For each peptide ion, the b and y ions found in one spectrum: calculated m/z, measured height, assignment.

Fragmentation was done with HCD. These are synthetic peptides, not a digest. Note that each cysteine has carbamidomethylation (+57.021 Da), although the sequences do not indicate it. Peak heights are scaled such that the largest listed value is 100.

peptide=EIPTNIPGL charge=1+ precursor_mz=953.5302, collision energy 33
243.13 11 b2
286.18 89 y3
340.19 4 b3
399.26 13 y4
555.28 100 b5
668.36 28 b6
711.40 13 y7

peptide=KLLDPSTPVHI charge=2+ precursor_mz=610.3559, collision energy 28
242.19 11 b2
269.16 58 y2
355.27 14 b3
368.23 2 y3
375.71 4 y7(2+)
426.74 1 b8(2+)
465.28 28 y4
470.30 69 b4
544.81 53 b10(2+)
566.33 5 y5
567.35 1 b5
653.36 4 y6
654.38 2 b6
750.41 100 y7
755.43 13 b7
852.48 1 b8
865.44 23 y8
951.55 59 b9
978.53 36 y9
1088.61 1 b10
1091.61 17 y10

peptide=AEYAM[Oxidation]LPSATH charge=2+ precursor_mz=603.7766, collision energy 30
156.08 17 y1
201.09 37 b2
257.12 11 y2
328.16 6 y3
364.15 20 b3
386.69 3 y7(2+)
415.19 6 y4
422.21 7 y8(2+)
435.19 12 b4
503.74 14 y9(2+)
512.25 100 y5
582.22 7 b5
625.33 33 y6
772.37 23 y7
843.40 27 y8
1006.47 17 y9

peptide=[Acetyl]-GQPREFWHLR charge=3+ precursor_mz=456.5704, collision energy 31
175.12 23 y1
213.13 12 y3(2+)
228.10 14 b2
288.20 17 y2
305.65 1 b5(2+)
306.17 4 y4(2+)
325.15 2 b3
379.71 1 y5(2+)
425.26 37 y3
472.22 1 b7(2+)
522.28 5 y7(2+)
570.81 100 y8(2+)
610.29 8 b5
611.34 9 y4
634.84 7 y9(2+)
757.36 9 b6
887.45 2 y6
943.44 5 b7